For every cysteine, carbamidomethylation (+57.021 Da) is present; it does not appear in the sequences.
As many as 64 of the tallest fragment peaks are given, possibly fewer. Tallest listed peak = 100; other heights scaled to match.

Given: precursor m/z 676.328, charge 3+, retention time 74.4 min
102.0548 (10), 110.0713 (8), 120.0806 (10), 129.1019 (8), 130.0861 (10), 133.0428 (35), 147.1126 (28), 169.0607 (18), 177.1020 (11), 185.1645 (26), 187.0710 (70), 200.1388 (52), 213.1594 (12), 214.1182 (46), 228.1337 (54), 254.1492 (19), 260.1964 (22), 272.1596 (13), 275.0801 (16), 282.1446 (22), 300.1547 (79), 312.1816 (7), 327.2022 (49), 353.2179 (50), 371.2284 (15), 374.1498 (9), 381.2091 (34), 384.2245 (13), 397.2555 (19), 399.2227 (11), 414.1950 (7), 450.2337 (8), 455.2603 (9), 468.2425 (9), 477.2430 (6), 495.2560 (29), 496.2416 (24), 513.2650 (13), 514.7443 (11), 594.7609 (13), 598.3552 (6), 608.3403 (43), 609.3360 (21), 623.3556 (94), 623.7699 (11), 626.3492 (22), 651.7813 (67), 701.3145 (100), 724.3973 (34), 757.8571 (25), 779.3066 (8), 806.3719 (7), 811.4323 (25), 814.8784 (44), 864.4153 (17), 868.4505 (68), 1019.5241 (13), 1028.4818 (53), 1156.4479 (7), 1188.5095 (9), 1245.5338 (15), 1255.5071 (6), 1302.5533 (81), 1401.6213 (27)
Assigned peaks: a1 (102.0548); Imm-H (110.0713); y1-H2O (129.1019); y1-NH3 (130.0861); Imm-C(cam) (133.0428); y1 (147.1126); b2-H2O (169.0607); internal LV-CO (185.1645); b2 (187.0710); internal NI-CO (200.1388); internal LV (213.1594); internal VN (214.1182); internal NI (228.1337); y2 (260.1964); a3 (272.1596); internal GGC (275.0801); b3-H2O (282.1446); b3 (300.1547); y5^2 (312.1816); internal LVN (327.2022); a4 (371.2284); internal VGGC (374.1498); b4-H2O (381.2091); internal GLVN (384.2245); y3 (397.2555); b4 (399.2227); internal PEHI (477.2430); b5-H2O (495.2560); b5-NH3 (496.2416); b5 (513.2650); y9^2 (514.7443); y10^2 (594.7609); a6 (598.3552); b6-H2O (608.3403); y5 (623.3556); b6 (626.3492); y12^2 (651.7813); y13^2 (701.3145); y6 (724.3973); y14^2 (757.8571); y15-NH3^2 (806.3719); y7 (811.4323); y15^2 (814.8784); y16^2 (864.4153); y8 (868.4505); y9 (1028.4818); y10 (1188.5095); y11 (1245.5338); y12 (1302.5533); y13 (1401.6213)
Best hit: EGLVNIVGGCCGSTPEHIK
Probability correct: 99%
Chemical formula: C84H139N25O29S2
Bonds covered: 16 of 18
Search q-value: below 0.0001

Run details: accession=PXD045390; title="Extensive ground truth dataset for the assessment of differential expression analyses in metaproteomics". The enzyme used for digestion was trypsin. Setup: Orbitrap Exploris 480, HCD.